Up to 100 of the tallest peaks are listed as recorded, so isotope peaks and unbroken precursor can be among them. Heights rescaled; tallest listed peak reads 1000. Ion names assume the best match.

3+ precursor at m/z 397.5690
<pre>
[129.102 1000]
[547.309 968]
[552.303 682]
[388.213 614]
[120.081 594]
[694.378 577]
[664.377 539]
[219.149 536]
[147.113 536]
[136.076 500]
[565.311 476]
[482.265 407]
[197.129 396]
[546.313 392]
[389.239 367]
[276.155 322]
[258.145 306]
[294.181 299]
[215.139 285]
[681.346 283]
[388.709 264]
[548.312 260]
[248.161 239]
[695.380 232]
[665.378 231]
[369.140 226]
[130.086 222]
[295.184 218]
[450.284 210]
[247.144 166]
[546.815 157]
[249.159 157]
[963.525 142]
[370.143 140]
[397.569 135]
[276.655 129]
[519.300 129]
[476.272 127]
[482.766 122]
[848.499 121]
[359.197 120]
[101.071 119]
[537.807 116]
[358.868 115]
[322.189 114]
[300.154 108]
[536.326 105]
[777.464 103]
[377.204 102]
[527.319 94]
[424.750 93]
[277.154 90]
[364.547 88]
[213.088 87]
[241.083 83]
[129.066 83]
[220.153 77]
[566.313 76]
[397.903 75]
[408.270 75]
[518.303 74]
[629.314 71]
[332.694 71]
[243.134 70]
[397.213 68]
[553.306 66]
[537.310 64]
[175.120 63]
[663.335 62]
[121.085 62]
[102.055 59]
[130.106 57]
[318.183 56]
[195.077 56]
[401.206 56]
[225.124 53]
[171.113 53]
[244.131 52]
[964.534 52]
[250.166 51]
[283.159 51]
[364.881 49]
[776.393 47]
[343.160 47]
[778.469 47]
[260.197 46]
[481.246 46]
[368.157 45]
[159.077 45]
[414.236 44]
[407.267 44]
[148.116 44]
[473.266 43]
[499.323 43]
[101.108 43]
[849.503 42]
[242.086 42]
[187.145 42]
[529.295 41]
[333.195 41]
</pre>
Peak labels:
| m/z | ion |
|---|---|
| 175.120 | y1 |
| 322.189 | y2 |
| 450.284 | y3 |
| 565.311 | y4 |
| 283.159 | y4^2 |
| 664.377 | y5 |
| 332.694 | y5^2 |
| 777.464 | y6 |
| 389.239 | y6^2 |
| 848.499 | y7 |
| 424.750 | y7^2 |
| 963.525 | y8 |
| 482.265 | y8^2 |
| 546.313 | y9^2 |
| 364.547 | y9^3 |
| 414.236 | b4 |
| 527.319 | b5 |
| 473.266 | y8-H2O^2 |
| 537.310 | y9-H2O^2 |
| 537.807 | y9-NH3^2 |
| 499.323 | a5 |
| 397.569 | precursor^3 |
| 300.154 | DAI internal |
| 101.108 | immonium K |
| 120.081 | immonium F |
| 121.085 | immonium F iso1 |
| 333.195 | y5^2 iso1 |
| 364.881 | y9^3 iso1 |
| 397.903 | precursor^3 iso1 |
| 482.766 | y8^2 iso1 |
| 546.815 | y9^2 iso1 |
| 566.313 | y4 iso1 |
| 665.378 | y5 iso1 |
| 778.469 | y6 iso1 |
| 849.503 | y7 iso1 |
| 964.534 | y8 iso1 |
Peptide call: VKDAIVDKFR - 0.99
Modifications: none
Matched intensity: 31%
Bonds covered: 9 of 9
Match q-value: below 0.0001
From protein: rRNA (Guanine-N(2)-)-methyltransferase (Celly_0234, F0RH31)
Position in protein: 124-133
Observed mass: 1189.685 Da
Order taken from the database: none

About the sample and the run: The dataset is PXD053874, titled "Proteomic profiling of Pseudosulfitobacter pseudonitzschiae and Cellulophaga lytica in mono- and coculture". Species in the dataset: Cellulophaga lytica and Pseudosulfitobacter pseudonitzschiae. Sample details: material: cells from agar colonies; medium: RMAR agar (1.2% agar). The protein sample was treated with trypsin for digestion. Precursors were fragmented using HCD; instrument: Orbitrap Exploris 480.